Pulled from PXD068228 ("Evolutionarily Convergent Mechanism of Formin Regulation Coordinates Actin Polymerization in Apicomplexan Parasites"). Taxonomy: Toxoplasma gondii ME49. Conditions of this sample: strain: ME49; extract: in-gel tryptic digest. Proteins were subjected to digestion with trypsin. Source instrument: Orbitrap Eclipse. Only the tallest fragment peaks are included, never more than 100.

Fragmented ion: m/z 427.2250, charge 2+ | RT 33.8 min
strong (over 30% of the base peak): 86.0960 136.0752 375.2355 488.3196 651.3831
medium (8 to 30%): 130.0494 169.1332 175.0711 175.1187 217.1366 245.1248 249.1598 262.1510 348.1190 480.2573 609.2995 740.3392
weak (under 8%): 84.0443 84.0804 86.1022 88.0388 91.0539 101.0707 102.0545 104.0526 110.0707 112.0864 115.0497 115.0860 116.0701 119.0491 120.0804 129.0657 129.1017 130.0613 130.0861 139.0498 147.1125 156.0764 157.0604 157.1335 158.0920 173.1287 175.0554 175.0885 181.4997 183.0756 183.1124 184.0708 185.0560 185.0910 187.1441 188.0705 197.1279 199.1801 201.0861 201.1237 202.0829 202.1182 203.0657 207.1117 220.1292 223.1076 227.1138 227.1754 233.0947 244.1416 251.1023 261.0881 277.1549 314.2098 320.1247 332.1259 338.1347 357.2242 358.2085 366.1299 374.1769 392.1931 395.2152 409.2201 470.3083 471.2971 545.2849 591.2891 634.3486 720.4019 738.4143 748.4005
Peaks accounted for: [(86.0960, "imm L/I"), (88.0388, "a1"), (112.0864, "imm R-NH3"), (136.0752, "imm Y"), (158.0920, "y1-NH3"), (173.1287, "internal-IS-CO"), (175.0711, "a2"), (175.1187, "y1"), (183.1124, "internal-IS-H2O"), (185.0560, "b2-H2O"), (199.1801, "internal-LI-CO"), (201.1237, "internal-IS"), (203.0657, "b2"), (223.1076, "internal-SY-CO"), (227.1754, "internal-LI"), (244.1416, "y2-H2O"), (245.1248, "y2-NH3"), (249.1598, "internal-YL-CO"), (251.1023, "internal-SY"), (262.1510, "y2"), (277.1549, "internal-YL"), (314.2098, "internal-LIS"), (338.1347, "a3"), (348.1190, "b3-H2O"), (357.2242, "y3-H2O"), (358.2085, "y3-NH3"), (366.1299, "b3"), (375.2355, "y3"), (470.3083, "y4-H2O"), (471.2971, "y4-NH3"), (488.3196, "y4"), (651.3831, "y5"), (720.4019, "y6-H2O"), (738.4143, "y6")]
Candidates, best first:
- DSYLISR | 99%
PTMs: none | Molecular formula: C37H60N10O13 | Calculated monoisotopic mass: 852.4341 Da | Mass error: +1.5 ppm | Explained intensity: 71% | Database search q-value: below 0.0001 | Organism: Toxoplasma gondii | Observed mass: 852.435 Da